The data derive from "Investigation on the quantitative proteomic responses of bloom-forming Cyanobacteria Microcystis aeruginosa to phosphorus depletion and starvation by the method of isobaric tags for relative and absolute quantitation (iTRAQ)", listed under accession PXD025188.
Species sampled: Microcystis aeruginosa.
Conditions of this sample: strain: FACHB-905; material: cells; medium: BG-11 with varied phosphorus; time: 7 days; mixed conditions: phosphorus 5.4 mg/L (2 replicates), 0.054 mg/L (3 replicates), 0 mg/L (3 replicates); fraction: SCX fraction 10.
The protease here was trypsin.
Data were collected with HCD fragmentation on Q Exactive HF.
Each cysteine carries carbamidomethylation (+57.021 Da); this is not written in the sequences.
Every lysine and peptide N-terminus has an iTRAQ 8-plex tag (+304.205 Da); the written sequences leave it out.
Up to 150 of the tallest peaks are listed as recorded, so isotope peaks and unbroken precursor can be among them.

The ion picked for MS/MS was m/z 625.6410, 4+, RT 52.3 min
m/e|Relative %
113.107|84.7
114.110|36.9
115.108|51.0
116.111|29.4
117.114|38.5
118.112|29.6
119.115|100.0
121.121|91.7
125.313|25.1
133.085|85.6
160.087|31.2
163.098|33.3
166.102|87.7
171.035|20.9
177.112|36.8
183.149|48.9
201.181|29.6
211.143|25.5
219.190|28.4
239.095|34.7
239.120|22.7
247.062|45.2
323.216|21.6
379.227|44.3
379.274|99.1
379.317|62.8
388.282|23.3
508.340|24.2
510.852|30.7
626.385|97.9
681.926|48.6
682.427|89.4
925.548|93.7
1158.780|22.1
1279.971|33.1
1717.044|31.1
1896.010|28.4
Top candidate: KIGLVQDLVPILEQVAR, low
Peak identities: tag reporter = 113.11, tag reporter = 114.11, tag reporter = 115.11, tag reporter = 116.11, tag reporter = 117.11, tag reporter = 118.11, tag reporter = 119.12, tag reporter = 121.12, b4++ = 510.85, b7++ = 681.93, y8 = 925.55